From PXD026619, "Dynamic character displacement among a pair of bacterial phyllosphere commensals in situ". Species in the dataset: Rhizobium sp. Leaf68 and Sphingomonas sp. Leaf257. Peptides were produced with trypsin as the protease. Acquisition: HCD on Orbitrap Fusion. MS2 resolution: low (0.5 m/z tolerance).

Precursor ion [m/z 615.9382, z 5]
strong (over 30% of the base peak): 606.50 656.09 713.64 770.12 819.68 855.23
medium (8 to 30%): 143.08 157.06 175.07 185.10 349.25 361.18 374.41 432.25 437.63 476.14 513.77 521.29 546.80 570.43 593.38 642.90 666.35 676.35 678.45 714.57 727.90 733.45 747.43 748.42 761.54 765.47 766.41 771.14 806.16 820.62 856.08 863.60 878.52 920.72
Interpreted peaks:
| m/z | ion |
|---|---|
| 175.07 | y1 |
| 349.25 | y6++ |
| 521.29 | y9++ |
| 606.50 | y11++ |
| 656.09 | y12++ |
| 713.64 | y13++ |
| 770.12 | y14++ |
| 513.77 | y14+++ |
| 819.68 | y15++ |
| 546.80 | y15+++ |
| 855.23 | y16++ |
| 920.72 | y17++ |
| 593.38 | b6 |
| 765.47 | b8 |
| 878.52 | b9 |
| 157.06 | y1-H2O |
| 676.35 | b7-H2O |
| 747.43 | b8-H2O |
| 666.35 | a7 |
| 748.42 | b8-H2O M+1 |
| 766.41 | b8 M+1 |
Putative IDs:
#1 VVHGTVTAIENDMAVIDVGLKSEGRVPLR: probable
Modified residues: none
Molecular formula: C133H227N39O42S
Mass error: -0.0 ppm
Intensity explained: 72%
Protein: 30S ribosomal protein S1 (rpsA, A0A147J5T8)
Residues: 30-58